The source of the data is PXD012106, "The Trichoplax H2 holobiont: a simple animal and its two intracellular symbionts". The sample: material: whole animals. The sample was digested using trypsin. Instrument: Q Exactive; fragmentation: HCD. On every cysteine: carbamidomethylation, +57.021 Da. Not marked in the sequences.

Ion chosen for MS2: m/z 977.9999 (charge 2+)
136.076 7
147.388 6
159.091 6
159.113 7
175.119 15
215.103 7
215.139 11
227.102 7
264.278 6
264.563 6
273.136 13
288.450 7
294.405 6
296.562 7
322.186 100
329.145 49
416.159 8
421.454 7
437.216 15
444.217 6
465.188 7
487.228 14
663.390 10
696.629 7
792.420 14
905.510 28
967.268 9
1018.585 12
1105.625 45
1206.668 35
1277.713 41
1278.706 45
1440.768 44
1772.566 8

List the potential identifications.
VDNWYATSLIELIDFR, confident

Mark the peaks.
136.076 -> imm Y; 159.091 -> imm W; 175.119 -> y1+; 215.103 -> b2+; 322.186 -> y2+; 329.145 -> b3+; 416.159 -> internal DNW; 437.216 -> y3+; 663.390 -> y5+; 792.420 -> y6+; 905.510 -> y7+; 1018.585 -> y8+; 1105.625 -> y9+; 1206.668 -> y10+; 1277.713 -> y11+; 1278.706 -> y11+ iso1; 1440.768 -> y12+

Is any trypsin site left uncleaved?
Missed sites: 0.

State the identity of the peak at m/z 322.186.
Assignment for m/z 322.186: y2+, i.e. the last 2 residues (FR), charge 1+.

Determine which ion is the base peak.
The ion y2+ accounts for m/z 322.186: the last 2 residues (FR), charge 1+.

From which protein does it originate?
Protein-serine/threonine kinase (TRIADDRAFT_20860, B3RPM0, Trichoplax adhaerens), residues 79 to 94.